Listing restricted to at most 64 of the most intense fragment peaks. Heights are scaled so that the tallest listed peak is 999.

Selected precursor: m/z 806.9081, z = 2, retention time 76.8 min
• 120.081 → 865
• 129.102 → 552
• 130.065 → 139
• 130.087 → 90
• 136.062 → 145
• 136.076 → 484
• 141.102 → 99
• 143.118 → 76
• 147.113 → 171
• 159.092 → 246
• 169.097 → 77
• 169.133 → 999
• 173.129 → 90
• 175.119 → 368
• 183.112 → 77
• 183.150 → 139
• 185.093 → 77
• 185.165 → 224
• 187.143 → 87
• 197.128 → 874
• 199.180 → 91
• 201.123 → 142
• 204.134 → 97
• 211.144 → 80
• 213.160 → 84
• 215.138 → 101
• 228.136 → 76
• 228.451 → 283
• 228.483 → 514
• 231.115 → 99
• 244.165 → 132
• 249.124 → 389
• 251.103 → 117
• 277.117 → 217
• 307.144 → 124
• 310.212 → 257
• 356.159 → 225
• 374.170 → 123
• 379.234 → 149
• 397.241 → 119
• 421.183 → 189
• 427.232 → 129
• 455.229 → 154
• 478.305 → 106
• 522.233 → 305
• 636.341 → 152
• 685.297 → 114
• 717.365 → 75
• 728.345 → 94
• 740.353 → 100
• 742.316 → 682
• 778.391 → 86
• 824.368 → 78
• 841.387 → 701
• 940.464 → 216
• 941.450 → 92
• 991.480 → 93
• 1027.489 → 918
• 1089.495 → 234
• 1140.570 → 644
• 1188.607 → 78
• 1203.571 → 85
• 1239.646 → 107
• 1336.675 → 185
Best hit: EFPVISVVGYTNCGK (99%)
PTMs: none; Formula: C73H113N17O22S; Calculated monoisotopic mass: 1611.7967 Da; Bond coverage: 13 of 14; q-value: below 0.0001; Protein's organism: Homo sapiens; Precursor neutral mass: 1611.802 Da; Residues whose order the peaks leave open: E1-F2
Assigned peaks: internal PV-CO at 169.133, y10 at 1027.489, internal PV at 197.128, immonium F at 120.081, y8 at 841.387, y7 at 742.316, y11 at 1140.570, y1-H2O at 129.102, immonium Y at 136.076, a2 at 249.124, y5 at 522.233, internal PVI at 310.212, b3-H2O at 356.159, internal VI-CO at 185.165, b2 at 277.117, y9 at 940.464, y4 at 421.183, y1 at 147.113, b4-H2O at 455.229, internal IS at 201.123, y3 at 307.144, b3 at 374.170, y6 at 685.297, y12 at 1239.646, y2 at 204.134, internal IS-CO at 173.129, y1-NH3 at 130.087, internal VI at 213.160, y8-NH3 at 824.368, internal IS-H2O at 183.112

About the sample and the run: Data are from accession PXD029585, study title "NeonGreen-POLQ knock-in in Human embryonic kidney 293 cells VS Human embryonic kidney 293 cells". The origin of the sample is Homo sapiens. Recorded for this sample: strain: HEK-293T; material: nuclear extract; extract: mNeonGreen-Trap immunoprecipitation. For digestion, trypsin was used. The spectra come from Orbitrap Exploris 480, and fragmentation was by HCD.